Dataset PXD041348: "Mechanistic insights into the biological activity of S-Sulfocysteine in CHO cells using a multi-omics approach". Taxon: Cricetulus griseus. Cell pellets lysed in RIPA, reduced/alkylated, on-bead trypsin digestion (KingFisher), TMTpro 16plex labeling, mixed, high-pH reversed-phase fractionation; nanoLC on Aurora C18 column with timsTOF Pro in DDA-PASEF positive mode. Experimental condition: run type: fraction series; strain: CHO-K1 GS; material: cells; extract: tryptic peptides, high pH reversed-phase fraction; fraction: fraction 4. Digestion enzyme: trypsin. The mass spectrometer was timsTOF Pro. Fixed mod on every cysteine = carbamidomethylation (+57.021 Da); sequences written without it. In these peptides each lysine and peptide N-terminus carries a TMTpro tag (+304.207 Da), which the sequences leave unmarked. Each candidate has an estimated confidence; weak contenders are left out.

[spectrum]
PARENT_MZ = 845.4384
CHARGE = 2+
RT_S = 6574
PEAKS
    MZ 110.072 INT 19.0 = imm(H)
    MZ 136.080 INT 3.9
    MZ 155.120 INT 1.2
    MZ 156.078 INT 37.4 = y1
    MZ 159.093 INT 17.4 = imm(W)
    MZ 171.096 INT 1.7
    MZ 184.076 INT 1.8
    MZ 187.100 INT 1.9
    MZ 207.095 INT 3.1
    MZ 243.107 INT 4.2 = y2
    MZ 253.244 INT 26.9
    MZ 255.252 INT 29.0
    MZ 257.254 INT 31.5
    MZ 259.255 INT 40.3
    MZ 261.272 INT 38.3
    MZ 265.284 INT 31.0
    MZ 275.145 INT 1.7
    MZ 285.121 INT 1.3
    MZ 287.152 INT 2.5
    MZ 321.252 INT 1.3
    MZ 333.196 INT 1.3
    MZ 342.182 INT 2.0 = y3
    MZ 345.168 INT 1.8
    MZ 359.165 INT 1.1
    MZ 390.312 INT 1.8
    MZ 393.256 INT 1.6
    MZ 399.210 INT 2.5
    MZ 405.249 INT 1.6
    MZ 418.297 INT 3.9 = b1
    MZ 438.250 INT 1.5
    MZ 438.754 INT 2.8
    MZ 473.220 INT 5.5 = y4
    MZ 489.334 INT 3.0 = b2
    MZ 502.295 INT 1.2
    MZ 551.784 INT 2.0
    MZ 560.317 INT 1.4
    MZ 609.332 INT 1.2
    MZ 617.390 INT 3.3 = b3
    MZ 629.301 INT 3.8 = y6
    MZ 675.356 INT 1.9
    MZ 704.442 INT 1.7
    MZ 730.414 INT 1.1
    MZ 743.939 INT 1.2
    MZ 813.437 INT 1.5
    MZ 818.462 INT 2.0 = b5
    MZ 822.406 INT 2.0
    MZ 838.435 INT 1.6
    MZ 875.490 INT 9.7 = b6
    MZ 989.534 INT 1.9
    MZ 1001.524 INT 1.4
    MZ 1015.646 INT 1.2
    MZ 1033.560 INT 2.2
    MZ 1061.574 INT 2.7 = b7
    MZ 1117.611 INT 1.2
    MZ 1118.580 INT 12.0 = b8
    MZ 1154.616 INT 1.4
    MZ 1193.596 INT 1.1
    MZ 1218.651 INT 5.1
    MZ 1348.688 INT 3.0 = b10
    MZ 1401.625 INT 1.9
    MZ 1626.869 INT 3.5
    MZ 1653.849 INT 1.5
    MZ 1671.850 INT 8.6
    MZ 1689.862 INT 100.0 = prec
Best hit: LAQSNGWGVMVSH (0.99)
Monoisotopic mass: 1688.8629 Da
Mass error: -0.4 ppm
Matched intensity: 45%
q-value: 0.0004